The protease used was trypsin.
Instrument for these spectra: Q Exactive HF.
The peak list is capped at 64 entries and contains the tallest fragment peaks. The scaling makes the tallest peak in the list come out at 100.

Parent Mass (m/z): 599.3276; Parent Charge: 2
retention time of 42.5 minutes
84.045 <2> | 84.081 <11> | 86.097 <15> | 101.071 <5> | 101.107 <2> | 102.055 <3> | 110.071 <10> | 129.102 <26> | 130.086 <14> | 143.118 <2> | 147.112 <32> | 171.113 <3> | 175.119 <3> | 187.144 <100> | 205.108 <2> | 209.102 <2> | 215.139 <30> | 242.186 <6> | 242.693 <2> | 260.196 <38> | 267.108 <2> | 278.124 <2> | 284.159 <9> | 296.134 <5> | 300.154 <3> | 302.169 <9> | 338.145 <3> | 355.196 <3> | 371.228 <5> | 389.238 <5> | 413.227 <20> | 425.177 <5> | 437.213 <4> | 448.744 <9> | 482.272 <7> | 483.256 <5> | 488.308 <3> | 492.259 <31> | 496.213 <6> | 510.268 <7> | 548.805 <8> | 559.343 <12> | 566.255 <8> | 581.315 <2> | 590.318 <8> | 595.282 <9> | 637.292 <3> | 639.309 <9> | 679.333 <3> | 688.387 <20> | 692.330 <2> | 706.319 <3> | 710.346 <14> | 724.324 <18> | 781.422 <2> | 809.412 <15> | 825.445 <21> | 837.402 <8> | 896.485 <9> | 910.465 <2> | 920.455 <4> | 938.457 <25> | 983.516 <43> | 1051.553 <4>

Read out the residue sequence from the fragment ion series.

Taking the precursor at m/z 599.3276 with its charge of 2+, we get a neutral mass of 1196.641 Da.

y ions, from the C-terminus, starting at water plus a proton (19.018):
y1 147.112: +128.094 = K
y2 260.196: +113.084 = L/I
y3 389.238: +129.042 = E
y4 488.308: +99.070 = V
y5 559.343: +71.035 = A
y6 688.387: +129.044 = E
y7 825.445: +137.058 = H
y8 896.485: +71.040 = A
y9 983.516: +87.031 = S
Delta (MH+ - last y): 214.13 = possibly L/I + T

b ions: N-terminus first, starting mass one proton (1.007):
b2 215.139: +214.132 = possibly L/I + T
b3 302.169: +87.030 = S
b5 510.268: +208.099 = possibly A + H
b6 639.309: +129.041 = E
b7 710.346: +71.037 = A
b8 809.412: +99.066 = V
b9 938.457: +129.045 = E
What is left from the last b ion to MH+ less water: 241.18 = possibly K + L/I

These steps get as far as [214.132 Da]SAHEAVELK, leaving the gaps open. L = Leu or Ile.

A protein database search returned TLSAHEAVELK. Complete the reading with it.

TL accounts for the 214.132 gap (calc. 214.132).
Peptide mass: 1196.640 Da (calculated).

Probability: 99%
Interpreted peaks: {"imm(E-H2O)": 84.05, "imm(K-NH3)": 84.08, "imm(L/I)": 86.10, "imm(K)": 101.11, "imm(E)": 102.06, "imm(H)": 110.07, "y1-H2O": 129.10, "y1-NH3": 130.09, "int. AV-CO": 143.12, "y1": 147.11, "int. AV": 171.11, "a2": 187.14, "int. AH": 209.10, "b2": 215.14, "y2-H2O": 242.19, "y2": 260.20, "int. HE": 267.11, "int. SAH-H2O": 278.12, "b3-H2O": 284.16, "int. SAH": 296.13, "int. EAV": 300.15, "b3": 302.17, "int. AHE": 338.15, "b4-H2O": 355.20, "y3-H2O": 371.23, "y3": 389.24, "y7++": 413.23, "int. SAHE": 425.18, "int. HEAV": 437.21, "y8++": 448.74, "a5": 482.27, "y9-H2O++": 483.26, "y4": 488.31, "y9++": 492.26, "b5": 510.27, "y10++": 548.81, "y5": 559.34, "p-H2O++": 590.32, "b6": 639.31, "y6": 688.39, "b7-H2O": 692.33, "b7": 710.35, "a8": 781.42, "b8": 809.41, "y7": 825.45, "y8": 896.49, "a9": 910.47, "b9-H2O": 920.46, "b9": 938.46, "y9": 983.52}